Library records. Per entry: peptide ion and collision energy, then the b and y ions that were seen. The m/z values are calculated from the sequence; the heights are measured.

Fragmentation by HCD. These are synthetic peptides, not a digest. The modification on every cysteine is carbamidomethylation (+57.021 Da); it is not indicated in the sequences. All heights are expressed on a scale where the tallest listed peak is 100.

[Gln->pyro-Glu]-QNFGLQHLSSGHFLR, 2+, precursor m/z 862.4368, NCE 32
175.119	28	y1
226.082	2	b2
288.203	10	y2
373.151	39	b3
430.172	100	b4
435.271	13	y3
458.754	1	y8^2
527.283	18	y9^2
543.256	20	b5
572.330	8	y4
591.312	4	y10^2
629.352	12	y5
647.854	2	y11^2
671.315	3	b6
676.365	4	y12^2
716.384	21	y6
718.839	1	b13^2
749.899	5	y13^2
803.416	82	y7
808.374	24	b7
916.500	57	y8
921.458	11	b8
1008.490	4	b9
1053.559	50	y9
1152.543	1	b11
1181.617	19	y10
1289.602	3	b12
1294.702	2	y11
1351.723	3	y12
1436.671	1	b13
1549.755	1	b14

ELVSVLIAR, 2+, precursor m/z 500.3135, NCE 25
175.119	3	y1
243.134	38	b2
246.156	13	y2
329.716	3	y6^2
342.202	7	b3
359.240	20	y3
379.250	7	y7^2
429.234	2	b4
472.324	63	y4
571.393	25	y5
641.387	1	b6
658.425	100	y6
757.493	54	y7

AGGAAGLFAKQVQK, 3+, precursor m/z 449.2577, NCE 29
129.066	60	b2
147.113	35	y1
186.087	52	b3
257.124	23	b4
275.171	12	y2
374.240	10	y3
424.753	18	y7^2
481.295	13	y8^2
502.298	11	y4
509.806	51	y9^2
545.324	100	y10^2
580.843	29	y11^2
609.354	51	y12^2
630.393	23	y5
637.864	97	y13^2
645.336	3	b8
701.430	40	y6
848.499	62	y7
961.583	11	y8
1018.604	22	y9

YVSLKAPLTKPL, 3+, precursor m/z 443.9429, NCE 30
132.102	9	y1
229.155	100	y2
263.139	18	b2
334.721	20	y6^2
350.171	3	b3
357.250	8	y3
370.239	1	y7^2
434.287	13	y8^2
458.297	8	y4
490.829	3	y9^2
534.345	29	y10^2
571.381	4	y5
583.879	7	y11^2
662.387	3	b6
668.434	31	y6
739.471	14	y7
867.566	7	y8

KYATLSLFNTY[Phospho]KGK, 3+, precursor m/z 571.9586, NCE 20
147.113	1	y1
292.166	2	b2
332.229	2	y3
338.657	3	y5^2
363.203	1	b3
389.229	1	b7^2
395.678	12	y6^2
462.763	4	b8^2
469.213	14	y7^2
525.755	4	y8^2
569.271	4	y9^2
570.308	5	b10^2
575.259	10	y4
577.334	4	b5
625.813	4	y10^2
664.366	7	b6
676.307	16	y5
711.855	34	y12^2
777.451	23	b7
784.381	7	b13^2
790.349	18	y6
793.387	100	y13^2
924.519	6	b8
937.418	8	y7

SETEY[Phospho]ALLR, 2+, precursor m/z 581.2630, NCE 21
175.119	9	y1
217.082	37	b2
288.203	9	y2
318.130	11	b3
401.287	4	y3
422.702	2	y6^2
447.172	3	b4
472.324	9	y4
473.226	100	y7^2
537.747	4	y8^2
690.202	3	b5
715.354	19	y5
761.239	2	b6
844.396	17	y6
874.323	4	b7
945.444	55	y7
987.407	3	b8

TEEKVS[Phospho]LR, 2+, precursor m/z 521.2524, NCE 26
175.119	19	y1
231.098	100	b2
288.203	73	y2
341.686	4	y5^2
360.140	31	b3
406.207	64	y6^2
455.201	34	y3
470.729	22	y7^2
488.235	14	b4
554.270	20	y4
587.304	24	b5
682.365	30	y5
754.302	5	b6
811.407	72	y6
867.386	2	b7